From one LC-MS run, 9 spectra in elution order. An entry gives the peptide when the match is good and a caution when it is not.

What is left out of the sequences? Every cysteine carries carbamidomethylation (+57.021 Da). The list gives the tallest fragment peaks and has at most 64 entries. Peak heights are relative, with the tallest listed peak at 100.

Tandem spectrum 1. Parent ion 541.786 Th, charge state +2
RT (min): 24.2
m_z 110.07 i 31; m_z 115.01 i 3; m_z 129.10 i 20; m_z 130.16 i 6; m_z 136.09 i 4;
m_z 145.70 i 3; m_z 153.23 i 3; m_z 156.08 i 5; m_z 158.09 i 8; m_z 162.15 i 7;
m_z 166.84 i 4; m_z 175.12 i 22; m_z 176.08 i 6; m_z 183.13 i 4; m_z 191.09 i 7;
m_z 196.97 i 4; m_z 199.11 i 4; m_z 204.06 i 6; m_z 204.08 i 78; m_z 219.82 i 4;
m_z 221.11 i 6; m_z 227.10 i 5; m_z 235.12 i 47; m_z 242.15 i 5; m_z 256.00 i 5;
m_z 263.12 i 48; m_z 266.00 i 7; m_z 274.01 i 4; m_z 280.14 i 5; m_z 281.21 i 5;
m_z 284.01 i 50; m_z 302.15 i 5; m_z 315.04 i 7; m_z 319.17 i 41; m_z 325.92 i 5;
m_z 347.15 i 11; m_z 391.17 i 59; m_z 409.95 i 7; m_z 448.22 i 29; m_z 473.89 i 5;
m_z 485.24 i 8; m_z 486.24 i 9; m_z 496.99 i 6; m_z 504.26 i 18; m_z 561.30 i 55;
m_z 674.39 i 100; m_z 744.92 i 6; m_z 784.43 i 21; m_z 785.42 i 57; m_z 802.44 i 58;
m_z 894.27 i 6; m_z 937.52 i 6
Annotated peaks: y1 (175.12); y3 (319.17); y4 (448.22); y5 (561.30); y6 (674.39); y7 (802.44); y1-NH3 (158.09); y3-NH3 (302.15); y7-H2O (784.43); y7-NH3 (785.42); b2-H2O (263.12); b3-H2O (391.17); b4-H2O (504.26); immonium H (110.07)
Proposed peptide: (ac)-THQLIESGR (prob. 0.99)
Intensity explained: 59%; Residues the ladder does not order: T1-H2, S7-G8

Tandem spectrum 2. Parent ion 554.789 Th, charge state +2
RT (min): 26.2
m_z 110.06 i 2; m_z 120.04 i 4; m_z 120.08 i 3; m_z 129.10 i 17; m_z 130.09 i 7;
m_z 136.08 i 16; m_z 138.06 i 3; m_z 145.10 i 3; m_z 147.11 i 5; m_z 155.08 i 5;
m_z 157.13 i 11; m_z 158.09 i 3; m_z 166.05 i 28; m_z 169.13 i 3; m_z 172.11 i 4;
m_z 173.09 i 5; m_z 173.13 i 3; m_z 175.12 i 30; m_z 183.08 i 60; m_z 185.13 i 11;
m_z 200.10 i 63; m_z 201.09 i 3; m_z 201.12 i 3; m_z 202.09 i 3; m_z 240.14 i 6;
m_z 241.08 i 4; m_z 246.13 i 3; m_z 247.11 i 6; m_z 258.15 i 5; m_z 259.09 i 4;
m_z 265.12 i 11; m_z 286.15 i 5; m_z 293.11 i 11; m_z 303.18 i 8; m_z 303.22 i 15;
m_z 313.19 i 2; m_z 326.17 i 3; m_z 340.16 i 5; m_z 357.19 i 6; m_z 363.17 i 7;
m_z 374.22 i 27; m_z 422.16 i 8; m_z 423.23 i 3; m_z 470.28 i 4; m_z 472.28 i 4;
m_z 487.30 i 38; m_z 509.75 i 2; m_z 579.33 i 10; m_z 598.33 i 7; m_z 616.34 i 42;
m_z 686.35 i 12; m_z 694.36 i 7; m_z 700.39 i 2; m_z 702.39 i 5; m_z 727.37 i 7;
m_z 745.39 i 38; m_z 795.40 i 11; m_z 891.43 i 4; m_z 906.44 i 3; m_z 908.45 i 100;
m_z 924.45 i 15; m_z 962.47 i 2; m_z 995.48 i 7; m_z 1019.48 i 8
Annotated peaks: y1 (147.11); y2 (303.22); b2 (200.10); b3 (363.17); y1-H2O (129.10); y1-NH3 (130.09); b2-NH3 (183.08); a2 (172.11); int. YEE (422.16); int. EIAR (470.28); immonium Y (136.08)
Proposed peptide: AQYEEIARK selected as M+1 (prob. 0.40)

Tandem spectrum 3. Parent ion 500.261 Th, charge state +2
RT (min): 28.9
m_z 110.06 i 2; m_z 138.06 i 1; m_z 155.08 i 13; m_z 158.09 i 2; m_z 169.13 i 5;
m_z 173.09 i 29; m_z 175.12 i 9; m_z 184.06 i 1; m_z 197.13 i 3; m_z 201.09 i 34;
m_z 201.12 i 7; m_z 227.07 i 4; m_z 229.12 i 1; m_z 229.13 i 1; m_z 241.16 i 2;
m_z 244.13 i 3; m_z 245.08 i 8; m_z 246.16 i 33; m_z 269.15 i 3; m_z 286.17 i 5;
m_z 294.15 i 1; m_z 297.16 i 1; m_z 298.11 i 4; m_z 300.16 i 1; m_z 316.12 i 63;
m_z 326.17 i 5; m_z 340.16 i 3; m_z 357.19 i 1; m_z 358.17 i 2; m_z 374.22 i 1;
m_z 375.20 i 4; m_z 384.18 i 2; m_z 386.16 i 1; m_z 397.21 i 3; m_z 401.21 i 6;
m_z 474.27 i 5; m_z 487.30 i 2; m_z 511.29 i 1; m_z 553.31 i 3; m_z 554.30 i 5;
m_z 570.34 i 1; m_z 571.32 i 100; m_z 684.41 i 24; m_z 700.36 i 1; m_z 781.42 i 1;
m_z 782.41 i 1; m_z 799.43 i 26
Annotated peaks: y1 (175.12); y2 (246.16); y3 (375.20); y4 (474.27); y5 (571.32); y5^2+ (286.17); y6 (684.41); y7 (799.43); b2 (201.09); b3 (316.12); y1-NH3 (158.09); y2-NH3 (229.13); y3-H2O (357.19); y5-NH3 (554.30); y7-H2O (781.42); y7-NH3 (782.41); b3-H2O (298.11); a2 (173.09); int. PV-CO (169.13); int. PV (197.13); int. DL-CO (201.12); int. ED-H2O (227.07); int. DL (229.12); int. ED (245.08); int. VQ(deam)A (300.16); int. DLP (326.17); int. PVQ(deam)A (397.21)
Proposed peptide: AEDLPVQ(deam)AR (prob. 0.99)
Intensity explained: 89%; Residues the ladder does not order: A1-E2

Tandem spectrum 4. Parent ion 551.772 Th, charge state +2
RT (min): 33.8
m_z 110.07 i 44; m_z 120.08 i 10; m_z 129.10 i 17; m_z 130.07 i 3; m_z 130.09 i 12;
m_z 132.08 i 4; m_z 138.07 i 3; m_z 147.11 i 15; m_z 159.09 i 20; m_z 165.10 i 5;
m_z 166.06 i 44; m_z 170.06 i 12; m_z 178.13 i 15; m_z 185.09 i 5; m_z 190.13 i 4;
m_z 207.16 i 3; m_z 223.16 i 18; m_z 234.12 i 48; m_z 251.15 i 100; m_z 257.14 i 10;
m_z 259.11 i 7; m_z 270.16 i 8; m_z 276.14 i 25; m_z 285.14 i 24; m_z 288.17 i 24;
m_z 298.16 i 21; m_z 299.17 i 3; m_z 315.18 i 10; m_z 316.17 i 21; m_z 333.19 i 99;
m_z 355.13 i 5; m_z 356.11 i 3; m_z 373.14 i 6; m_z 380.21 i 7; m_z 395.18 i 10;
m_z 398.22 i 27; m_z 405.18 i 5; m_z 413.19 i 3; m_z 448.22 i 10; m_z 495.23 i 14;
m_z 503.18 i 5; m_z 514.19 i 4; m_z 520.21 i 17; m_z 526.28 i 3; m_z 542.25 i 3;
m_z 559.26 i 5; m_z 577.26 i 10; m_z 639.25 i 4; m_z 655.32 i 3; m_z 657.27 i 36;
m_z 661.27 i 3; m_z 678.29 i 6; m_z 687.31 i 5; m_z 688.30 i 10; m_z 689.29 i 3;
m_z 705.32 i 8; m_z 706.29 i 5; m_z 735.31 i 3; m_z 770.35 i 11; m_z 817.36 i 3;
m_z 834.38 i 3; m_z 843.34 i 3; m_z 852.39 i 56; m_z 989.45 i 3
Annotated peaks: y1 (147.11); y2 (333.19); y3 (448.22); y4 (577.26); y5 (705.32); y6 (852.39); y7 (989.45); y7^2+ (495.23); b2 (251.15); b3 (398.22); b4 (526.28); b5 (655.32); b6 (770.35); y1-H2O (129.10); y1-NH3 (130.09); y2-H2O (315.18); y2-NH3 (316.17); y4-H2O (559.26); y5-H2O (687.31); y5-NH3 (688.30); y6-H2O (834.38); b3-H2O (380.21); a2 (223.16); int. HF-CO (257.14); int. FQ (276.14); int. HF (285.14); int. QED-H2O (355.13); int. QED (373.14); int. FQE (405.18); int. HFQ (413.19); int. FQED (520.21); immonium H (110.07); immonium F (120.08); immonium W (159.09)
Proposed peptide: IHFQEDWK (prob. 0.99)
Intensity explained: 68%; Residues the ladder does not order: none

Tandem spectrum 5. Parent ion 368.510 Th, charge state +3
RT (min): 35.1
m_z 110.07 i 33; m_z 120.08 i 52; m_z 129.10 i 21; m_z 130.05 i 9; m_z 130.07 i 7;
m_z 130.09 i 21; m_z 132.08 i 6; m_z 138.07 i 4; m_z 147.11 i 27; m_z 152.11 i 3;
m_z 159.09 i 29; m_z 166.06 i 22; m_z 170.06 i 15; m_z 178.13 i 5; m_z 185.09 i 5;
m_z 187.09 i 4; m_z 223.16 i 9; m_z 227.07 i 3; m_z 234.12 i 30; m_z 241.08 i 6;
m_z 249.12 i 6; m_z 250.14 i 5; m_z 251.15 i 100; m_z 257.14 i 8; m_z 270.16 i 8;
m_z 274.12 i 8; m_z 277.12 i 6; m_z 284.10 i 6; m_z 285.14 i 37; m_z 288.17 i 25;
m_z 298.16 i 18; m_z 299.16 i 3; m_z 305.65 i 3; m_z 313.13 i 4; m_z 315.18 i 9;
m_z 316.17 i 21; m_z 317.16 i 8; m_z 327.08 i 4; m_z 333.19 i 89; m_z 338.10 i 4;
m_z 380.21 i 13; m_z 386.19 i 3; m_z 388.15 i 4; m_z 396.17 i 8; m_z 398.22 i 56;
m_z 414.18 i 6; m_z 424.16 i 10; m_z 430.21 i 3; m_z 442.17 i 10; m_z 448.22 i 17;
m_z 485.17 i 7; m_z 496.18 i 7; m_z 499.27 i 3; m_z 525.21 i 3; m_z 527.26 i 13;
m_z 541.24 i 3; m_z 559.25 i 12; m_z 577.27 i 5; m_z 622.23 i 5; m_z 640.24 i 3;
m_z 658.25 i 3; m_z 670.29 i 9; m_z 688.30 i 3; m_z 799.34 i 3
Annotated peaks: y1 (147.11); y2 (333.19); y3 (448.22); y4 (577.27); b2 (251.15); b3 (398.22); b4 (527.26); y1-H2O (129.10); y1-NH3 (130.09); y2-H2O (315.18); y2-NH3 (316.17); y3-H2O (430.21); y4-H2O (559.25); y5-H2O (688.30); b3-H2O (380.21); a2 (223.16); a4 (499.27); int. FQ(deam)-CO (249.12); int. HF-CO (257.14); int. FQ(deam) (277.12); int. HF (285.14); int. HFQ(deam) (414.18); immonium H (110.07); immonium F (120.08); immonium W (159.09)
Proposed peptide: IHFQ(deam)EDWK (prob. 0.99)
Intensity explained: 67%; Residues the ladder does not order: I1-H2

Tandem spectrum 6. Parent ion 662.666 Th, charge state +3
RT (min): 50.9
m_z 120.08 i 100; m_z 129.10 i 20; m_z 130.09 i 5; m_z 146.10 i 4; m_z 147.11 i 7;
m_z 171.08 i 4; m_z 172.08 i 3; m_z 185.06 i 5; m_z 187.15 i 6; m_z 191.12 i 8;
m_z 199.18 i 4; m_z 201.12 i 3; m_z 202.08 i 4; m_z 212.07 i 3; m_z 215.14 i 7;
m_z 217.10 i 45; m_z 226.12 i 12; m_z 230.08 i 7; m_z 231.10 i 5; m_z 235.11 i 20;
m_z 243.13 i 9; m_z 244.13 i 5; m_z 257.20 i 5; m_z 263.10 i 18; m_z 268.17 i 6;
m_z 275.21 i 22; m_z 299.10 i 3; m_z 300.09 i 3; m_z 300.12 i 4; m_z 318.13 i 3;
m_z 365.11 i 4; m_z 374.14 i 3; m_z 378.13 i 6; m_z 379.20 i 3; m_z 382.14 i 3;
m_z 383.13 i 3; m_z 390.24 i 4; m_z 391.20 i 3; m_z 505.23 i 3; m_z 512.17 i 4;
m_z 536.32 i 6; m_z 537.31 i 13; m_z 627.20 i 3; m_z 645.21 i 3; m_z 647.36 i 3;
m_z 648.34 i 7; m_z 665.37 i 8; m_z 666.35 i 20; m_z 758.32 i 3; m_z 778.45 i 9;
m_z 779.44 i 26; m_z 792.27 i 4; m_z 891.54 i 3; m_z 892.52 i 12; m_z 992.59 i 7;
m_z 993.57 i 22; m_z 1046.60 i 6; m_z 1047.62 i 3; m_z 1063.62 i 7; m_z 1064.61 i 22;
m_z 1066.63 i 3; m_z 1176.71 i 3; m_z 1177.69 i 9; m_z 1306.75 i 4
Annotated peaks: y1 (147.11); y2 (275.21); y4 (537.31); y5 (666.35); y6 (779.44); y7 (892.52); y8 (993.57); y9 (1064.61); y10 (1177.69); y11 (1306.75); b2 (263.10); b3 (378.13); y1-H2O (129.10); y1-NH3 (130.09); y2-H2O (257.20); y5-H2O (648.34); y9-H2O (1046.60); b7-NH3 (792.27); a2 (235.11); int. TL-CO (187.15); int. NS (202.08); int. TL (215.14); int. DN (230.08); int. TE (231.10); int. EL (243.13); int. N(deam)K (244.13); int. STE-H2O (300.12); int. STE (318.13); int. FN(deam)K (391.20); int. IEFN(deam) (505.23); immonium F (120.08)
Proposed peptide: FDDNSTELATLIEFN(deam)KK (prob. 0.99)
Intensity explained: 69%; Residues the ladder does not order: F1-D2, N4-T6, F14-N15

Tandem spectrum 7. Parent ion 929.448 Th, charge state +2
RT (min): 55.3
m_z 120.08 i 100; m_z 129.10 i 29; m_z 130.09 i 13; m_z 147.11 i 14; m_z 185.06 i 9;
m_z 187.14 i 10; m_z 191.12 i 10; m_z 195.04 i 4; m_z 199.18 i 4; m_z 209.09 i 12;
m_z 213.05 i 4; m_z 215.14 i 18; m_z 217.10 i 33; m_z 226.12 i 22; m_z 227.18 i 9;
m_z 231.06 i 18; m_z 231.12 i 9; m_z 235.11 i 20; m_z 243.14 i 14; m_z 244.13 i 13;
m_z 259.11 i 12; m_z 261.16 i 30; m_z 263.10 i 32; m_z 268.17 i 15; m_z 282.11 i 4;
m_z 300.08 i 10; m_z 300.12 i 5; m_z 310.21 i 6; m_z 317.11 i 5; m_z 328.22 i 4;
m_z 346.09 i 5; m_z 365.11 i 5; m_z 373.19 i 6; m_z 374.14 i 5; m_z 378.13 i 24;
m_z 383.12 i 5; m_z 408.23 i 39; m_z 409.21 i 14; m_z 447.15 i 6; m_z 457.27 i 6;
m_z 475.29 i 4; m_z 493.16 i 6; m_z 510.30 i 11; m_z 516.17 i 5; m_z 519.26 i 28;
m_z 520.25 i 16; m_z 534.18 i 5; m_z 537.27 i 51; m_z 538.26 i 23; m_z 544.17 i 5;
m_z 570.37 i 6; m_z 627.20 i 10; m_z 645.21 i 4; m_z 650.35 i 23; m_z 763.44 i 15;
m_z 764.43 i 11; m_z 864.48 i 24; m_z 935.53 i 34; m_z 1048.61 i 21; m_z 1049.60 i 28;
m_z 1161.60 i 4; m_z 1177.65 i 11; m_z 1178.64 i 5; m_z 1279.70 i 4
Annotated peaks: y1 (147.11); y2 (261.16); y3 (408.23); y4 (537.27); y5 (650.35); y6 (763.44); y7 (864.48); y8 (935.53); y9 (1048.61); y10 (1177.65); b2 (263.10); b3 (378.13); b4 (493.16); y1-H2O (129.10); y1-NH3 (130.09); y2-NH3 (244.13); y4-H2O (519.26); y4-NH3 (520.25); a2 (235.11); int. TL-CO (187.14); int. LI-CO (199.18); int. TL (215.14); int. LI (227.18); int. DD (231.06); int. EL (243.14); int. TLI-H2O (310.21); int. TLI (328.22); int. DDN(deam) (346.09); immonium F (120.08)
Proposed peptide: FDDN(deam)STELATLIEFNK (prob. 0.98)
Intensity explained: 66%; Residues the ladder does not order: F1-D2, S5-T6

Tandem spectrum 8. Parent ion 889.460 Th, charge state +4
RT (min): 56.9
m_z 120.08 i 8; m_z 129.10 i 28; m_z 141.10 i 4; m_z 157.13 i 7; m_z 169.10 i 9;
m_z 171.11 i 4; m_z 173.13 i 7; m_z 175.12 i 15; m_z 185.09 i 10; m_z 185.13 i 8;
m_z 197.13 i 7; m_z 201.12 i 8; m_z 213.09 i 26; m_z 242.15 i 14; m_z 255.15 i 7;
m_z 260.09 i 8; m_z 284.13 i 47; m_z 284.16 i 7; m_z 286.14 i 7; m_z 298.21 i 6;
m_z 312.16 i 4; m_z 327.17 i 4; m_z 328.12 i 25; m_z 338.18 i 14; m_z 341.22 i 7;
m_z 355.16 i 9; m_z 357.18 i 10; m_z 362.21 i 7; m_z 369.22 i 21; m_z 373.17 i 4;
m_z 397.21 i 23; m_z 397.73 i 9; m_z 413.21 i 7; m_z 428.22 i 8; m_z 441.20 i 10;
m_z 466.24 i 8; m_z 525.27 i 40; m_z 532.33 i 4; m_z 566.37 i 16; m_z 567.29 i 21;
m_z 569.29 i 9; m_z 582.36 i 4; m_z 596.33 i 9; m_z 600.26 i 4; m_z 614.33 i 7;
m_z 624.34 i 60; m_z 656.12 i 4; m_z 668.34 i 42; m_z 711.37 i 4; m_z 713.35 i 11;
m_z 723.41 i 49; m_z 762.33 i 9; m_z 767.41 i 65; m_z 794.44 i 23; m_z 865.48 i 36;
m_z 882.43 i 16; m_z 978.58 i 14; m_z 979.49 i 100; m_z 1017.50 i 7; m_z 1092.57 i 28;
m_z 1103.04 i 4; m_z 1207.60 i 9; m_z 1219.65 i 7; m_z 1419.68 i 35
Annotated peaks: y1 (175.12); y2 (338.18); y3 (466.24); y4 (567.29); y5 (668.34); y6 (767.41); y7 (882.43); y8 (979.49); y9 (1092.57); y10 (1207.60); y12 (1419.68); y21^2+ (1103.04); b2 (169.10); b3 (284.13); b4 (397.21); b5 (525.27); b6 (624.34); b7 (723.41); b8 (794.44); b9 (865.48); b13-H2O (1219.65); a2 (141.10); a4 (369.22); int. AL-CO (157.13); int. VA (171.11); int. SL-CO (173.13); int. PD-CO (185.09); int. AL (185.13); int. SL (201.12); int. PD (213.09); int. IQ (242.15); int. GDS (260.09); int. LGD (286.14); int. PDV (312.16); int. PDD (328.12); int. IQV (341.22); int. DIQ (357.18); int. LGDS (373.17); int. PDVT (413.21); int. ADIQ (428.22)
Proposed peptide: PADIQVVAALGDSLTAGNGIGSKPDDLPDVTTQYR (prob. 0.99)
Intensity explained: 80%; Residues the ladder does not order: P1-A2, L10-L14, T15-K23, P24-D25

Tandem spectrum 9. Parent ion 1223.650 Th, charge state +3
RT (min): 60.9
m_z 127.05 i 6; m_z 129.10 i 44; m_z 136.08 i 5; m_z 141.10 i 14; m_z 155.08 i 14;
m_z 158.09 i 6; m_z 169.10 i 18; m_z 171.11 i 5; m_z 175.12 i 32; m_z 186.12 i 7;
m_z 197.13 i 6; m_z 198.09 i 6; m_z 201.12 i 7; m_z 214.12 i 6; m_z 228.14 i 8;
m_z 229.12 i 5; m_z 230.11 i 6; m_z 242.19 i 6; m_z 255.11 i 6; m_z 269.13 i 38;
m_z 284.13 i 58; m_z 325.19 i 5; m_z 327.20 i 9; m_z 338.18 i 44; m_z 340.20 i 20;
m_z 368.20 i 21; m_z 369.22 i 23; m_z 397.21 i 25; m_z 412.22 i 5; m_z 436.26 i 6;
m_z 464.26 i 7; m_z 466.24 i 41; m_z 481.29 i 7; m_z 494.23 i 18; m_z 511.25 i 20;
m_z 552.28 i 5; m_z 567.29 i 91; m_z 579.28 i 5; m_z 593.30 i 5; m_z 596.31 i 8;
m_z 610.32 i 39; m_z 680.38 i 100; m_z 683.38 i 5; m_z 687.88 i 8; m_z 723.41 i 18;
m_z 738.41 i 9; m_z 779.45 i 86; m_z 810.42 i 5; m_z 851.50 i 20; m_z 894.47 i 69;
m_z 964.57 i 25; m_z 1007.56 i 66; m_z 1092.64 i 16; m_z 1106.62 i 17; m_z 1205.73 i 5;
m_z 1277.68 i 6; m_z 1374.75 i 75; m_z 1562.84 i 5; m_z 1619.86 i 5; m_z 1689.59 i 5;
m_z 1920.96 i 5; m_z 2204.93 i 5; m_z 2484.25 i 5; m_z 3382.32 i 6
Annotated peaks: y1 (175.12); y2 (338.18); y3 (466.24); y4 (567.29); y5 (680.38); y6 (779.45); y7 (894.47); y8 (1007.56); y9 (1106.62); y11 (1277.68); y12 (1374.75); y12^2+ (687.88); y13^2+ (738.41); y14 (1562.84); y15 (1619.86); y15^2+ (810.42); b2 (242.19); b8 (851.50); b9 (964.57); b11 (1092.64); b12 (1205.73); y1-NH3 (158.09); b4-NH3^2+ (197.13); int. PA-CO (141.10); int. PG (155.08); int. PA (169.10); int. IG (171.11); int. NV-CO (186.12); int. SL (201.12); int. NV (214.12); int. IN (228.14); int. DI (229.12); int. TQ (230.11); int. PGN (269.13); int. PAD (284.13); int. INV (327.20); int. PGNV (368.20); int. PADI (397.21); int. KPAD (412.22); int. PADIN (511.25); int. PGNVLD (596.31); int. PADINV (610.32); immonium Y (136.08)
Proposed peptide: LKPADINVIGALGDSLTAGN(deam)GAGSTPGNVLDVLTQYR (prob. 0.75); alternatively LKPADINVIGALGDSLTAGNGAGSTPGNVLDVLTQYR selected as M+1 (prob. 0.20)
The 1 Da shift has two readings: isotope or deamidation.

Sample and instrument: The biological material was derived from Homo sapiens. Peptides were produced with trypsin as the protease. The fragmentation method was HCD.